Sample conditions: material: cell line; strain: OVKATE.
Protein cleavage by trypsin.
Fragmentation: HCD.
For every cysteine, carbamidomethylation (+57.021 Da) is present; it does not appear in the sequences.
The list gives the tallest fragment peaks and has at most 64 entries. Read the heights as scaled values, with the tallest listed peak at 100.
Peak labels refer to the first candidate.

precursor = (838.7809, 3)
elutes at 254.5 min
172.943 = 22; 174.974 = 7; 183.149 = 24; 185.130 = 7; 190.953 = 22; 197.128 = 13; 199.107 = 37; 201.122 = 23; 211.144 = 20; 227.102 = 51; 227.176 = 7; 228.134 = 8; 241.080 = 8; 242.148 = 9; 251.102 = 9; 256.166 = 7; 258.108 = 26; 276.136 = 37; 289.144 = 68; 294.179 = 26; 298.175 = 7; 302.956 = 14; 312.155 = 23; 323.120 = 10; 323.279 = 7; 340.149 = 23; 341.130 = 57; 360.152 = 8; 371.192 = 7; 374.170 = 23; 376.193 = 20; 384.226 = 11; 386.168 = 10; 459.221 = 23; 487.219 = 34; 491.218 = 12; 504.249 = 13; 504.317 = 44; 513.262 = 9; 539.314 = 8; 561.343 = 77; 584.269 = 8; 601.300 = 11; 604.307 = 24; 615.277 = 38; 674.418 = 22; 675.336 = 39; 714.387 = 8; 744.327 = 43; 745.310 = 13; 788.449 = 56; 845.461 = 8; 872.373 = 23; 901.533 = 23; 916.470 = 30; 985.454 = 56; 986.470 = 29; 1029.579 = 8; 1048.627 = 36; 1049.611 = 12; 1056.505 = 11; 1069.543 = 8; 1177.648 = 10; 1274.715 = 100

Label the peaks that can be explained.
294.18 (y2); 504.32 (y4); 561.34 (y5); 674.42 (y6); 901.53 (y8); 1048.63 (y9); 1177.65 (y10); 1274.72 (y11); 340.15 (b3); 487.22 (b4); 615.28 (b5); 744.33 (b6); 872.37 (b7); 985.45 (b8); 1056.51 (b9); 323.12 (b3-NH3); 312.16 (a3); 459.22 (a4); 183.15 (internal IP-CO); 185.13 (internal LA); 199.11 (internal PE-CO); 211.14 (internal IP); 227.10 (internal PE); 228.13 (internal LN); 242.15 (internal QL); 256.17 (internal LAA); 258.11 (internal QE); 276.14 (internal FQ); 371.19 (internal EQL); 374.17 (internal PEF); 384.23 (internal QLAA); 386.17 (internal QEQ); 601.30 (internal PEFLN)

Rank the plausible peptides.
[Gln->pyro-Glu]-QDIFQEQLAAIPEFLNIGPLFK [high, 99%]

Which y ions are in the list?
y2, y4, y5, y6, y8, y9, y10 and y11.